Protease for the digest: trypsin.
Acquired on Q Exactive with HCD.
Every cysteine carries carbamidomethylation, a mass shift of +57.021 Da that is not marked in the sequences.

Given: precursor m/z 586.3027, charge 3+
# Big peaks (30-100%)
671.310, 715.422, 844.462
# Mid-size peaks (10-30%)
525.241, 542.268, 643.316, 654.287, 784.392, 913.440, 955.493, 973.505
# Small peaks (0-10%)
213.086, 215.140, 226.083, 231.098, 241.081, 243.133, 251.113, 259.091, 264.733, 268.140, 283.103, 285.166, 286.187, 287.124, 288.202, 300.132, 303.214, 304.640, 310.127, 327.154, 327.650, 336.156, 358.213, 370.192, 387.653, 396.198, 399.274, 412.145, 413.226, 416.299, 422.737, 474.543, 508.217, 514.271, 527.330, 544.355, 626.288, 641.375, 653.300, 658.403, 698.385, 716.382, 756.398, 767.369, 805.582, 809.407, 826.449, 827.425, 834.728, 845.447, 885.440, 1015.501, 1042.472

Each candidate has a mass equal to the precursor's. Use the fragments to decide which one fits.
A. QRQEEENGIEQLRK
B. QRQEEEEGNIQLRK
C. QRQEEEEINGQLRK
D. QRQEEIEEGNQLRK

D, QRQEEIEEGNQLRK. The counts of b and y ions that match are 8 for A, 8 for B, 11 for C and 17 for D.

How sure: 99%
Peak identities: 215.140 = int. EI-CO, 231.098 = int. EE-CO, 241.081 = int. EE-H2O, 243.133 = int. EI, 259.091 = int. EE, 268.140 = b2-NH3, 285.166 = b2, 286.187 = y2-NH3, 300.132 = int. GNQ, 303.214 = y2, 327.154 = b5-H2O++, 327.650 = b5-NH3++, 336.156 = b5++, 358.213 = y6++, 396.198 = b3-NH3, 399.274 = y3-NH3, 413.226 = b3, 416.299 = y3, 422.737 = y7++, 514.271 = a4, 525.241 = b4-NH3, 527.330 = y4-NH3, 542.268 = b4, 544.355 = y4, 641.375 = y5-NH3, 643.316 = a5, 653.300 = b5-H2O, 654.287 = b5-NH3, 658.403 = y5, 671.310 = b5, 698.385 = y6-NH3, 715.422 = y6, 756.398 = a6, 767.369 = b6-NH3, 784.392 = b6, 826.449 = y7-H2O, 827.425 = y7-NH3, 844.462 = y7, 885.440 = a7, 913.440 = b7, 955.493 = y8-H2O, 973.505 = y8, 1042.472 = b8